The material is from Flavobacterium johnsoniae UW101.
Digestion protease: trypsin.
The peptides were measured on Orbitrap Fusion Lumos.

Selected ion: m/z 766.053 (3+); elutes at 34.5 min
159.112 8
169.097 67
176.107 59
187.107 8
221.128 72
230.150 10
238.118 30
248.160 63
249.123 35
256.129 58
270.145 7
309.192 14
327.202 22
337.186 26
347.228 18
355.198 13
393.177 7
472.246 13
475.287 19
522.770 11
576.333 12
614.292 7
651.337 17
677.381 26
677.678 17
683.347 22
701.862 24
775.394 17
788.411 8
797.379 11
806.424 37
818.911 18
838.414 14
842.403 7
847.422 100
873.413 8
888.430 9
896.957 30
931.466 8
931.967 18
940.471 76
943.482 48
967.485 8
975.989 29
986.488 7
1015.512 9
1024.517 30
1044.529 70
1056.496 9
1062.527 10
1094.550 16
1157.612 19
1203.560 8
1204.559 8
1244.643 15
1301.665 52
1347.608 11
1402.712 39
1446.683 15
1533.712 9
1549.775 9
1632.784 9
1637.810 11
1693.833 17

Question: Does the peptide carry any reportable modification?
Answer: No modifications to list.

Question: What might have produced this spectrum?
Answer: FTPASVGSFTGSITHETTGAVTK
How sure: very high

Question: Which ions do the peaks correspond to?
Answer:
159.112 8 internal SV-CO
169.097 67 internal PA
176.107 59 none
187.107 8 internal SV
221.128 72 a2
230.150 10 y2-H2O
238.118 30 internal PAS-H2O
248.160 63 y2
249.123 35 b2
256.129 58 internal PAS
270.145 7 internal TPA
309.192 14 none
327.202 22 none
337.186 26 none
347.228 18 y3
355.198 13 internal PASV
393.177 7 internal GSFT
472.246 13 y9++
475.287 19 y5
522.770 11 y10++
576.333 12 y6
614.292 7 none
651.337 17 y13++
677.381 26 y7
677.678 17 none
683.347 22 y21+++
701.862 24 y14++
775.394 17 y15++
788.411 8 y8-H2O
797.379 11 none
806.424 37 y8
818.911 18 y16++
838.414 14 y17-H2O++
842.403 7 none
847.422 100 y17++
873.413 8 none
888.430 9 none
896.957 30 y18++
931.466 8 y19-H2O++
931.967 18 none
940.471 76 y19++
943.482 48 y9
967.485 8 y20-NH3++
975.989 29 y20++
986.488 7 none
1015.512 9 y21-H2O++
1024.517 30 y21++
1044.529 70 y10
1056.496 9 none
1062.527 10 none
1094.550 16 none
1157.612 19 y11
1203.560 8 none
1204.559 8 none
1244.643 15 y12
1301.665 52 y13
1347.608 11 none
1402.712 39 y14
1446.683 15 none
1533.712 9 none
1549.775 9 y15
1632.784 9 none
1637.810 11 none
1693.833 17 y17